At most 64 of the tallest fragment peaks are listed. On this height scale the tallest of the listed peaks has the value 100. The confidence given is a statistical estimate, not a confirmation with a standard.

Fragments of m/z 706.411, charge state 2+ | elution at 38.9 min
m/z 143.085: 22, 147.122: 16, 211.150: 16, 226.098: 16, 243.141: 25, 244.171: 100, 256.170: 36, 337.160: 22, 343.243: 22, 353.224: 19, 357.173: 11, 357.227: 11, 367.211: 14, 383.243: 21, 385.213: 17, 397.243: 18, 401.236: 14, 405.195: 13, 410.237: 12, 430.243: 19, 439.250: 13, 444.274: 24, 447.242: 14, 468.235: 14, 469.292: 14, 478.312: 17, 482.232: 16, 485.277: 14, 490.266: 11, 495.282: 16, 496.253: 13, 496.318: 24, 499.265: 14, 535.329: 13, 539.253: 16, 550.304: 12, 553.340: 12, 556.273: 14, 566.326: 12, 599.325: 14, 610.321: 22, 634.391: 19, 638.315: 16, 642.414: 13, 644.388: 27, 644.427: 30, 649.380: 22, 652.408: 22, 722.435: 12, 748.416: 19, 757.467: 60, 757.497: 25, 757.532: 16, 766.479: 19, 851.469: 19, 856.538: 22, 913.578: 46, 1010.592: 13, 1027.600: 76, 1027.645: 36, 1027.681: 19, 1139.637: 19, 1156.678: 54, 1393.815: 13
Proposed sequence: AALENGVLTVTVPK - 0.99
Formula: C63H110N16O20; Bond coverage: 10 of 13; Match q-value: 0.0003; Order taken from the database: T9-V10, P13-K14
Ion assignments: 244.171 [y2]; 343.243 [y3]; 444.274 [y4]; 644.388 [y6]; 757.467 [y7]; 856.538 [y8]; 913.578 [y9]; 1027.600 [y10]; 1156.678 [y11]; 143.085 [b2]; 256.170 [b3]; 385.213 [b4]; 499.265 [b5]; 556.273 [b6]; 1010.592 [y10-NH3]; 1139.637 [y11-NH3]; 367.211 [b4-H2O]; 482.232 [b5-NH3]; 539.253 [b6-NH3]; 638.315 [b7-NH3]; 851.469 [b9-H2O]; 243.141 [internal LE]; 397.243 [internal VTVP]

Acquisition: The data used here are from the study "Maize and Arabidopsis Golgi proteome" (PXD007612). The study covers Arabidopsis thaliana and Zea mays. The study compares the proteomes of ER and Golgi membranes isolated by flotation centrifugation from etiolated maize coleoptiles and young Arabidopsis leaves, focusing on cell wall synthesis enzymes. Maize Golgi membranes were further separated by free-flow electrophoresis into fractions to examine how the proteins are distributed across them. Digestion of the proteins employed trypsin. Instrument for these spectra: TripleTOF 5600.